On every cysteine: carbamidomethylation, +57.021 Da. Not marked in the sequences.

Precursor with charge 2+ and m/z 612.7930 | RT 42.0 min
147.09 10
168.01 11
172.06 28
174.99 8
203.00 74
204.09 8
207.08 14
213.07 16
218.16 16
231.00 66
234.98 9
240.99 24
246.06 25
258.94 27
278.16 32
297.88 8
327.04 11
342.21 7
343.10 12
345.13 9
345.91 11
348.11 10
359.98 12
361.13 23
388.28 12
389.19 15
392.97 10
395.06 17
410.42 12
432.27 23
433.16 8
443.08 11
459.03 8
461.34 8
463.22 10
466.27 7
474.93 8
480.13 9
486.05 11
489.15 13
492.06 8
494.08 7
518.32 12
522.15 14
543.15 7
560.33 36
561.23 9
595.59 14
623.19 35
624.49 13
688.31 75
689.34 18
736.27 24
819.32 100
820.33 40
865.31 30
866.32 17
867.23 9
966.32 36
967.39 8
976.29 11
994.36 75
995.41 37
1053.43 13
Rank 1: GNSFMQQSVAR
Confidence: very high, 99%
PTMs: none; Elemental formula: C50H81N17O17S; Backbone bonds with an ion: 9 of 10; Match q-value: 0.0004; Source protein: SPFH domain-containing protein (HMPREF0389_01374, D6GTD6); Species: Filifactor alocis; Observed mass: 1223.571 Da; Residues the ladder does not order: G1-N2
Annotated peaks: 174.99 [y1], 246.06 [y2], 345.13 [y3], 432.27 [y4], 560.33 [y5], 688.31 [y6], 819.32 [y7], 410.42 [y7++], 966.32 [y8], 1053.43 [y9], 172.06 [b2], 258.94 [b3], 543.15 [y5-NH3], 240.99 [b3-H2O], 389.19 [b4-NH3], 231.00 [a3], 433.16 [y4 13C], 561.23 [y5 13C], 689.34 [y6 13C], 820.33 [y7 13C], 967.39 [y8 13C]

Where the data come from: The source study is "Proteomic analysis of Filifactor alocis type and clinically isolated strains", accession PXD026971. The sample was sourced from Filifactor alocis. Recorded for this sample: material: cells; medium: fastidious anaerobe agar; time: 3 days; extract: tryptic digest (PreOmics iST). Enzyme: trypsin. Mass spectrometer Orbitrap Fusion, fragmentation HCD. Fragment m/z values are accurate only to about 0.5.